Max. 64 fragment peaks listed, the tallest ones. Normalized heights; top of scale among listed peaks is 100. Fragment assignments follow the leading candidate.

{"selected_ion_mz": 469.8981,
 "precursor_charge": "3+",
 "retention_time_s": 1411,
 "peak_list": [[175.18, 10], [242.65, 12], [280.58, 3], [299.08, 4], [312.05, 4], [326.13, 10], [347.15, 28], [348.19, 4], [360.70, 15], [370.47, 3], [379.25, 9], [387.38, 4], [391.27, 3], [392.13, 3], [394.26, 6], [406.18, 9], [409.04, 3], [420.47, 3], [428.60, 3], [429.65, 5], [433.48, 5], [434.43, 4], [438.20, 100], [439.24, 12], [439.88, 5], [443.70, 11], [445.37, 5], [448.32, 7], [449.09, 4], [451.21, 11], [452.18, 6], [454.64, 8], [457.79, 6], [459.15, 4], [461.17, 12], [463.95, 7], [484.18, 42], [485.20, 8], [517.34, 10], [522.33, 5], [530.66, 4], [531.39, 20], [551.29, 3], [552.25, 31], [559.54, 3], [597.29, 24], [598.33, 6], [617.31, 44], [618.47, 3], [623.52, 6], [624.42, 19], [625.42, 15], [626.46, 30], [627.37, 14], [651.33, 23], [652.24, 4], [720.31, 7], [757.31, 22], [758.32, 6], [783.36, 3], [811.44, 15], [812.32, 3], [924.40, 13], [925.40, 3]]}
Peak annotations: 175.18 = y1, 347.15 = y3, 484.18 = y4, 242.65 = y4²⁺, 597.29 = y5, 299.08 = y5²⁺, 757.31 = y6, 379.25 = y6²⁺, 428.60 = y7²⁺, 552.25 = b2, 651.33 = b3, 326.13 = b3²⁺, 811.44 = b4, 406.18 = b4²⁺, 924.40 = b5, 531.39 = b6²⁺, 617.31 = b8²⁺, 485.20 = y4 iso1, 598.33 = y5 iso1, 652.24 = b3 iso1, 758.32 = y6 iso1, 812.32 = b4 iso1, 925.40 = b5 iso1
Peptide call: [TMTpro]-SC[Carbamidomethyl]VC[Carbamidomethyl]LHGDR
Match confidence: firm
Modifications: a TMTpro tag on the N-terminus, carbamidomethylation on C2 and carbamidomethylation on C4 | Molecular formula: C50[13C]7H95N17[15N]2O18S2 | Calculated monoisotopic mass: 1406.6719 Da | Bond coverage: 6 of 8 | Source protein: ATP-dependent RNA helicase DDX1 (DDX1, Q92499) | Observed mass: 1406.672 Da | Cleavage: one end was not made by the enzyme

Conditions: Source species: Homo sapiens. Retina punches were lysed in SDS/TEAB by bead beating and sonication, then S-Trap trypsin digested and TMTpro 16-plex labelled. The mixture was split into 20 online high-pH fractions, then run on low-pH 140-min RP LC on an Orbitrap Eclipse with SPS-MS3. Sample conditions: material: retina (macular punch inferior to fovea); mixed in multiplex: post-mortem interval 12 h and 18 h, 7 donors; fraction: high pH fraction 20% acetonitrile. For digestion, trypsin was used. Peptides were fragmented with CID and the spectra were recorded on Orbitrap Eclipse. Fragment masses are of low resolution, good to about 0.5 m/z.